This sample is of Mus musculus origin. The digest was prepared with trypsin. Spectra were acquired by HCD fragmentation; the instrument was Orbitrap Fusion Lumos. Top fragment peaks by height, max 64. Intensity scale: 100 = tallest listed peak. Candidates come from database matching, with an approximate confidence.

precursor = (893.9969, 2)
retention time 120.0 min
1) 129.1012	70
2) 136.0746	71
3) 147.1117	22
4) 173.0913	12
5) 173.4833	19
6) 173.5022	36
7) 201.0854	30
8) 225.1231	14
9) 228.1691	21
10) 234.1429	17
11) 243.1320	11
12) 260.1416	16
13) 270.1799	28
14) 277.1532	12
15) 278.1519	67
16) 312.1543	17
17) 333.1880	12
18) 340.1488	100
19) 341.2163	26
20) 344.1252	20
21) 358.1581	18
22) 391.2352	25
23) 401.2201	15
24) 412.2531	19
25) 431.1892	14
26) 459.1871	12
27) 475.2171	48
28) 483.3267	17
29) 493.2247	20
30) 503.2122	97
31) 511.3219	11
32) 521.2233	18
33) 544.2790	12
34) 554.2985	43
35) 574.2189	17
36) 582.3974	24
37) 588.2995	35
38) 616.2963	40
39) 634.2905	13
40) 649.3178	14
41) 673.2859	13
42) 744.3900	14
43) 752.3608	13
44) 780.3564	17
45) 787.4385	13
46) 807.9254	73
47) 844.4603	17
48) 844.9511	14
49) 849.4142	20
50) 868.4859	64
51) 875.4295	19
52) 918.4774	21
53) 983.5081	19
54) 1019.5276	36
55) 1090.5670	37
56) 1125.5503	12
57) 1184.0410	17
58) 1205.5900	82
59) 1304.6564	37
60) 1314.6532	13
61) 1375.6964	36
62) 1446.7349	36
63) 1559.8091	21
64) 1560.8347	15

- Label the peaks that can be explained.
  333.1880	y3
787.4385	y7
918.4774	y8
1019.5276	y9
1090.5670	y10
1205.5900	y11
1304.6564	y12
1375.6964	y13
1446.7349	y14
1559.8091	y15
844.4603	y16(2+)
228.1691	b2
483.3267	b5
582.3974	b6
341.2163	int QVL
412.2531	int QVLA

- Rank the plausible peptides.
  VKLAAVDATMNQVLASR
P(correct): 99%
Other candidates: none

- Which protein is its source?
  Protein disulfide-isomerase A6 (Pdia6, Q3TML0), residues 220 to 236.